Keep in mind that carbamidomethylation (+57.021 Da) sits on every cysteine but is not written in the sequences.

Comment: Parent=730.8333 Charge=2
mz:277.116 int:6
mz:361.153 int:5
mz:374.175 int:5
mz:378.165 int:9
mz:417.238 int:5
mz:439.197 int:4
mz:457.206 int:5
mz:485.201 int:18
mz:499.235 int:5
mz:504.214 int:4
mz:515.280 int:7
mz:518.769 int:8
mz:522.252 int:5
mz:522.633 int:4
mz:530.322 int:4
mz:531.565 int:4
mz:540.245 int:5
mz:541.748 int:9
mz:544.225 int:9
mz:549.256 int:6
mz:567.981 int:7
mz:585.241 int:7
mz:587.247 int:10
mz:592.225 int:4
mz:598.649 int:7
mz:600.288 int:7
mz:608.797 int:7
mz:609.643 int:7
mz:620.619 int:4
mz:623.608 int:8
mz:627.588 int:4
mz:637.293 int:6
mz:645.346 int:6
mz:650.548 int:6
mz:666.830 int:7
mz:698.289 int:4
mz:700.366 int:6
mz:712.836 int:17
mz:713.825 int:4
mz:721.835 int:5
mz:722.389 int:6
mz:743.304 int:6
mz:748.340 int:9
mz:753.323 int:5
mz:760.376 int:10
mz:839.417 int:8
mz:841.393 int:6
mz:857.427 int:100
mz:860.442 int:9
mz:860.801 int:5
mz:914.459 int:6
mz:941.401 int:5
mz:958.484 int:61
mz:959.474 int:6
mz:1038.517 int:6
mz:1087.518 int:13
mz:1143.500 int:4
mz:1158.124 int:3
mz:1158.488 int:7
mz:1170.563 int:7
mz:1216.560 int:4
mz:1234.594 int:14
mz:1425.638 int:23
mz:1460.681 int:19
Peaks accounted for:
- internal-FE, 277.12
- b3+, 374.18
- internal-FET, 378.17
- y4+, 417.24
- b4-H2O+, 485.20
- y5+, 530.32
- y11-H2O++, 608.80
- y6+, 645.35
- precursor-H2O++, 721.84
- y7+, 760.38
- y8-H2O+, 839.42
- y8+, 857.43
- y9+, 958.48
- y10+, 1087.52
- b10+, 1158.49
- y11-H2O+, 1216.56
- y11+, 1234.59
- precursor+, 1460.68
Proposed sequence: EPFETPDDLNGVK - fairly confident
Modified residues: none | Molecular formula: C64H97N15O24 | Monoisotopic mass: 1459.6831 Da | Explained intensity: 50% | Backbone bonds with an ion: 9 of 12 | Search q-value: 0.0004 | Neutral mass: 1459.652 Da

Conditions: The protease here was trypsin. Instrument: timsTOF Pro.